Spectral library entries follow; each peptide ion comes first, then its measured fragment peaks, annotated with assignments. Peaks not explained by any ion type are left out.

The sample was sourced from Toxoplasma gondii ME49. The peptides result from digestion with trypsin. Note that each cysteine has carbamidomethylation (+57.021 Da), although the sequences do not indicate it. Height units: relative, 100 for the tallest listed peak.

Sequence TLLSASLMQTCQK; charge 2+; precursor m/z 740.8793
215.139 : 100 [b2]
328.217 : 38 [b3]
536.254 : 43 [y4]
795.348 : 76 [y6]
817.440 : 30 [b8]
908.436 : 30 [y7]
995.464 : 93 [y8]
1066.501 : 41 [y9]
1153.537 : 87 [y10]
1266.620 : 51 [y11]
Conf.: almost certain

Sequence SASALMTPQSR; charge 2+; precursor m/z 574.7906
228.102 : 10 [b3-H2O]
299.141 : 23 [b4-H2O]
317.148 : 15 [b4]
430.228 : 8 [b5]
487.263 : 32 [y4]
588.308 : 42 [y5]
719.353 : 100 [y6]
832.435 : 35 [y7]
903.469 : 9 [y8]
990.507 : 11 [y9]
Conf.: almost certain